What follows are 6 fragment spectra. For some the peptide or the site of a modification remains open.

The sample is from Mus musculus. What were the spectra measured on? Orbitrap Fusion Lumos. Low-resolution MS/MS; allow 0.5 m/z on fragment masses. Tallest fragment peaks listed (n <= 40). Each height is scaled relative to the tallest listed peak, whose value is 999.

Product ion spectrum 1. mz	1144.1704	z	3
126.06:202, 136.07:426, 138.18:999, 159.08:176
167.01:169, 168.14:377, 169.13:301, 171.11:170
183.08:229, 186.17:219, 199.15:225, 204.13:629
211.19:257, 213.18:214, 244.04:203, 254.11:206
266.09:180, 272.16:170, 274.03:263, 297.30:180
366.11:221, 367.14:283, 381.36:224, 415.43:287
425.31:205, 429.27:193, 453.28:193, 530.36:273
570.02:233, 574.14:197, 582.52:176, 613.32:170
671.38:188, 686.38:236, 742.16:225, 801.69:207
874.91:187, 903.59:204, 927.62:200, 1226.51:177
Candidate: no confident match

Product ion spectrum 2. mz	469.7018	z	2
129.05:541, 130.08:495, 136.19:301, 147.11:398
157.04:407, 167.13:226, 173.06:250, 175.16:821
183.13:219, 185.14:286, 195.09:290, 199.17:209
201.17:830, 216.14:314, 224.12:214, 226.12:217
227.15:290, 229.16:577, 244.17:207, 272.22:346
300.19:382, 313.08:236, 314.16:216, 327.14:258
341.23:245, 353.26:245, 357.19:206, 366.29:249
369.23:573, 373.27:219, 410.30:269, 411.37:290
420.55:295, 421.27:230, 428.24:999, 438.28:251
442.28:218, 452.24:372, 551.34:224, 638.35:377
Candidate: SDSLS(ph)PPR (0.70); or SDS(ph)LSPPR (0.20); or S(ph)DSLSPPR (0.05)
Protein's organism: Mus musculus
Annotated peaks (top candidate):
129.05:541 <?>, 130.08:495 <?>, 136.19:301 <?>, 147.11:398 <?>
157.04:407 <?>, 167.13:226 <?>, 173.06:250 <?>, 175.16:821 <y1 or a2>
183.13:219 <?>, 185.14:286 <b2-H2O>, 195.09:290 <?>, 199.17:209 <?>
201.17:830 <?>, 216.14:314 <?>, 224.12:214 <?>, 226.12:217 <?>
227.15:290 <?>, 229.16:577 <?>, 244.17:207 <?>, 272.22:346 <y2>
300.19:382 <?>, 313.08:236 <?>, 314.16:216 <?>, 327.14:258 <?>
341.23:245 <?>, 353.26:245 <?>, 357.19:206 <?>, 366.29:249 <?>
369.23:573 <y3>, 373.27:219 <?>, 410.30:269 <?>, 411.37:290 <?>
420.55:295 <?>, 421.27:230 <?>, 428.24:999 <?>, 438.28:251 <y4-H3PO4>
442.28:218 <?>, 452.24:372 <?>, 551.34:224 <y5-H3PO4>, 638.35:377 <y6-H3PO4>

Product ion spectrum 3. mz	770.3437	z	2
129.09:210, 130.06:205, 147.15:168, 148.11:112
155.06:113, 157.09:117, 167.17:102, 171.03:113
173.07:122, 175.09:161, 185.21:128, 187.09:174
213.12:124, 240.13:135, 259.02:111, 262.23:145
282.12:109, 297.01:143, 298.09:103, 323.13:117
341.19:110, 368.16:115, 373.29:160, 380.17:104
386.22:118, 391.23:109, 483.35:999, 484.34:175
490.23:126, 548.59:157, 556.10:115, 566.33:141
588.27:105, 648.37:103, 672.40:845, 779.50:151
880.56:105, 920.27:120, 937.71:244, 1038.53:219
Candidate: GSSTATGTGGVT(ph)PPGGR (0.90); or GSSTATGT(ph)GGVTPPGGR (0.05)
Modified residues: phosphorylation on T12; Formula: C58H99N20O27P; Protein's organism: Mus musculus
Annotated peaks (top candidate):
129.09:210 <?>, 130.06:205 <?>, 147.15:168 <?>, 148.11:112 <?>
155.06:113 <?>, 157.09:117 <y1-H2O>, 167.17:102 <?>, 171.03:113 <?>
173.07:122 <?>, 175.09:161 <y1>, 185.21:128 <?>, 187.09:174 <?>
213.12:124 <?>, 240.13:135 <?>, 259.02:111 <?>, 262.23:145 <?>
282.12:109 <?>, 297.01:143 <?>, 298.09:103 <?>, 323.13:117 <?>
341.19:110 <?>, 368.16:115 <y4-H2O>, 373.29:160 <?>, 380.17:104 <?>
386.22:118 <y4 or b5-H2O>, 391.23:109 <?>, 483.35:999 <y5>, 484.34:175 <y5 isotope>
490.23:126 <?>, 548.59:157 <?>, 556.10:115 <?>, 566.33:141 <y6-H3PO4>
588.27:105 <?>, 648.37:103 <?>, 672.40:845 <?>, 779.50:151 <y9-H3PO4>
880.56:105 <y10-H3PO4>, 920.27:120 <?>, 937.71:244 <?>, 1038.53:219 <y12-H3PO4>

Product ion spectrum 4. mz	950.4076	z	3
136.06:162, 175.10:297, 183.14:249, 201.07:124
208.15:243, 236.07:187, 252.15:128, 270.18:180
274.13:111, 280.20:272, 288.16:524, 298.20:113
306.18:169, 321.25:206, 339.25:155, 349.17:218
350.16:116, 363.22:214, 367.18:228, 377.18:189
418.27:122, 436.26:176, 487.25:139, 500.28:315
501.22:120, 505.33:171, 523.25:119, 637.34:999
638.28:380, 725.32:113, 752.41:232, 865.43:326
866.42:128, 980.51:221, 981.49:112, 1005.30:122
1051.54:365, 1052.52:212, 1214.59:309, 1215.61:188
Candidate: SSMASS(ph)PISSISADSFYADIDHHTSR (0.35); or SSMASSPISSIS(ph)ADSFYADIDHHTSR (0.15); or SSMASSPISS(ph)ISADSFYADIDHHTSR (0.15); or SSMASSPIS(ph)SISADSFYADIDHHTSR (0.15)
Protein's organism: Mus musculus
Annotated peaks (top candidate):
136.06:162 <immonium Y>, 175.10:297 <y1 or b2>, 183.14:249 <?>, 201.07:124 <?>
208.15:243 <?>, 236.07:187 <?>, 252.15:128 <?>, 270.18:180 <?>
274.13:111 <?>, 280.20:272 <?>, 288.16:524 <b3-H2O>, 298.20:113 <?>
306.18:169 <b3>, 321.25:206 <?>, 339.25:155 <?>, 349.17:218 <a4>
350.16:116 <?>, 363.22:214 <y3>, 367.18:228 <?>, 377.18:189 <b4>
418.27:122 <?>, 436.26:176 <a5>, 487.25:139 <?>, 500.28:315 <y4>
501.22:120 <y4 isotope>, 505.33:171 <?>, 523.25:119 <?>, 637.34:999 <y5>
638.28:380 <y5 isotope>, 725.32:113 <?>, 752.41:232 <y6>, 865.43:326 <y7>
866.42:128 <y7 isotope>, 980.51:221 <y8>, 981.49:112 <y8 isotope>, 1005.30:122 <y18 2+>
1051.54:365 <y9>, 1052.52:212 <y9 isotope>, 1214.59:309 <y10>, 1215.61:188 <?>

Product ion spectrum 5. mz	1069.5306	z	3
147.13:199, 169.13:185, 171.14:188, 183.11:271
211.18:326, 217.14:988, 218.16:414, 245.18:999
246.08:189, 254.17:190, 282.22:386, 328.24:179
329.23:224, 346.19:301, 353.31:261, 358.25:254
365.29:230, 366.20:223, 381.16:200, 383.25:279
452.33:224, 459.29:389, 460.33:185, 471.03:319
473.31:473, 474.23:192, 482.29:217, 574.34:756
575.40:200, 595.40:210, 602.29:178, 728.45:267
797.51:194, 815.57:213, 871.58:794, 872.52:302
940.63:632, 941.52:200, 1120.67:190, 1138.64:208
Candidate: unassigned

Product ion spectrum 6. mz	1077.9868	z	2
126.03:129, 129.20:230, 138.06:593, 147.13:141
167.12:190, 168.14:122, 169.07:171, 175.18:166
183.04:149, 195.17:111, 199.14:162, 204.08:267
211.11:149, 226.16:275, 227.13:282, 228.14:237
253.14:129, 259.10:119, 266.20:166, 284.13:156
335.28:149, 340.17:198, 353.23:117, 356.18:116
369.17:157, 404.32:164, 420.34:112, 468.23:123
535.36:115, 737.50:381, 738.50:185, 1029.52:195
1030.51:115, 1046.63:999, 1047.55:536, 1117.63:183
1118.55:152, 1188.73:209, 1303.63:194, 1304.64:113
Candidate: no confident match